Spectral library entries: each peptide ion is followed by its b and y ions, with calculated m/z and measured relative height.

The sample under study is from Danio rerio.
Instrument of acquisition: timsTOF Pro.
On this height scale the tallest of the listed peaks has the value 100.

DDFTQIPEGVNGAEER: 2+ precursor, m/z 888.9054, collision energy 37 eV
[304.162, 30] y2
[378.130, 54] b3
[433.204, 20] y3
[479.177, 63] b4
[504.241, 9] y4
[561.263, 34] y5
[607.236, 55] b5
[675.306, 32] y6
[720.320, 100] b6
[774.374, 6] y7
[817.373, 6] b7
[831.396, 15] y8
[946.415, 10] b8
[960.438, 24] y9
[1003.437, 6] b9
[1057.491, 70] y10
[1102.505, 7] b10
[1170.575, 27] y11
[1298.634, 30] y12

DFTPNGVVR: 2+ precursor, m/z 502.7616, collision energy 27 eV
[263.103, 17] b2
[274.187, 15] y2
[364.150, 11] b3
[373.256, 15] y3
[430.277, 22] y4
[544.320, 35] y5
[641.373, 100] y6
[742.421, 29] y7
[889.489, 7] y8

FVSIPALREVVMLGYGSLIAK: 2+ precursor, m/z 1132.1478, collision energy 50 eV
[218.150, 45] y2
[247.144, 68] b2
[331.234, 31] y3
[334.176, 100] b3
[444.318, 83] y4
[447.260, 35] b4
[531.350, 46] y5
[588.372, 13] y6
[615.350, 35] b6
[728.434, 51] b7
[751.435, 41] y7
[808.456, 33] y8
[921.540, 13] y9
[1151.649, 12] y11
[1342.755, 12] b12
[1455.839, 27] b13
[1512.861, 31] b14

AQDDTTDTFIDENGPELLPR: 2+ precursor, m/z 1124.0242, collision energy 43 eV
[272.172, 79] y2
[315.130, 8] b3
[385.256, 100] y3
[430.157, 48] b4
[498.340, 61] y4
[531.205, 50] b5
[627.382, 17] y5
[632.252, 35] b6
[724.435, 64] y6
[747.279, 46] b7
[781.457, 42] y7
[848.327, 43] b8
[895.500, 27] y8
[995.395, 50] b9
[1024.542, 8] y9
[1108.479, 28] b10
[1139.569, 73] y10
[1252.653, 30] y11
[1352.549, 9] b12
[1399.722, 20] y12
[1523.613, 8] b14

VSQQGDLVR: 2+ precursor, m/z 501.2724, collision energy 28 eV
[315.166, 12] b3
[387.271, 32] y3
[443.225, 28] b4
[502.298, 25] y4
[559.320, 100] y5
[687.378, 36] y6
[728.357, 7] b7
[815.437, 29] y7
[827.426, 9] b8
[902.469, 31] y8

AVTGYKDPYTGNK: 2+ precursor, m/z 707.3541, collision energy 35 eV
[261.156, 86] y2
[272.160, 39] b3
[318.177, 62] y3
[329.182, 58] b4
[419.225, 29] y4
[492.245, 100] b5
[582.288, 57] y5
[620.340, 23] b6
[679.341, 56] y6
[735.367, 62] b7
[794.368, 47] y7
[832.420, 13] b8
[922.463, 44] y8
[995.483, 57] b9
[1085.526, 11] y9
[1142.548, 46] y10
[1153.552, 32] b11
[1267.595, 25] b12
[1342.664, 11] y12

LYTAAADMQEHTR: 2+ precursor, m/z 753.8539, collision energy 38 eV
[276.167, 26] y2
[277.155, 43] b2
[378.202, 89] b3
[413.226, 37] y3
[449.239, 28] b4
[520.277, 59] b5
[542.268, 64] y4
[670.327, 28] y5
[706.341, 21] b7
[801.367, 100] y6
[837.381, 9] b8
[916.394, 88] y7
[987.431, 75] y8
[1058.468, 55] y9
[1094.482, 10] b10
[1129.505, 21] y10
[1230.553, 64] y11
[1231.541, 9] b11
[1393.616, 25] y12

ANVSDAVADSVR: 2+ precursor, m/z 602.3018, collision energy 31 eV
[186.087, 25] b2
[274.187, 24] y2
[285.156, 25] b3
[361.219, 32] y3
[372.188, 41] b4
[476.246, 36] y4
[487.215, 20] b5
[547.283, 100] y5
[558.252, 27] b6
[646.352, 80] y6
[657.320, 10] b7
[717.389, 77] y7
[728.357, 16] b8
[832.416, 88] y8
[919.448, 39] y9
[930.416, 11] b10
[1018.516, 29] y10
[1029.485, 6] b11

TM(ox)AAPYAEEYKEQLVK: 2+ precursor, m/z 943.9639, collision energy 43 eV
[246.181, 18] y2
[249.090, 25] b2
[320.127, 59] b3
[359.265, 19] y3
[391.165, 100] b4
[487.324, 9] y4
[488.217, 10] b5
[616.366, 34] y5
[651.281, 42] b6
[722.318, 42] b7
[744.461, 4] y6
[907.525, 15] y7
[980.403, 16] b9
[1165.610, 10] y9
[1236.647, 12] y10
[1496.763, 15] y12
[1528.662, 9] b13